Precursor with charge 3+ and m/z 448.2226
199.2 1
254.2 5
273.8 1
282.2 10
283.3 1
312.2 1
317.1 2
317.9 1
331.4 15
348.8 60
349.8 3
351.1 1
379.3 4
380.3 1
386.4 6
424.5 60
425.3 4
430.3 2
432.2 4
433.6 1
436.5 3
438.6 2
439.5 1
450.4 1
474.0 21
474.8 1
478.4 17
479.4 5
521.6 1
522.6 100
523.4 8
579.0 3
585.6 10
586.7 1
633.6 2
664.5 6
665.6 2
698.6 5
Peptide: EGLPVWDSFHR, probability 0.99
Mods: none | Molecular formula: C62H87N17O17 | Monoisotopic mass: 1341.6466 Da | Bonds covered: 5 of 10 | From protein: Cyclase (SELMODRAFT_84519, D8R2X0) | Protein's organism: Selaginella moellendorffii | Stretches of unproven order: E1-G2, D7-R11
Interpreted peaks:
199.2 1 n/a
254.2 5 n/a
273.8 1 n/a
282.2 10 b3-H2O
283.3 1 n/a
312.2 1 n/a
317.1 2 n/a
317.9 1 n/a
331.4 15 y5(2+)
348.8 60 y8(3+)
349.8 3 n/a
351.1 1 n/a
379.3 4 b4-H2O
380.3 1 b4-H2O 13C
386.4 6 y9(3+)
424.5 60 y6(2+)
425.3 4 n/a
430.3 2 n/a
432.2 4 n/a
433.6 1 n/a
436.5 3 n/a
438.6 2 n/a
439.5 1 n/a
450.4 1 n/a
474.0 21 y7(2+)
474.8 1 n/a
478.4 17 b5-H2O
479.4 5 b5-H2O 13C
521.6 1 n/a
522.6 100 y8(2+)
523.4 8 n/a
579.0 3 y9(2+)
585.6 10 n/a
586.7 1 n/a
633.6 2 n/a
664.5 6 n/a
665.6 2 n/a
698.6 5 n/a

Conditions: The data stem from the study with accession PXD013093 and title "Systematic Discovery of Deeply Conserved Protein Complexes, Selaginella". Derived from Selaginella moellendorffii. Protease for the digest: trypsin. Measurements were performed with Orbitrap Fusion Lumos as the instrument. Fragment m/z values are accurate only to about 0.5.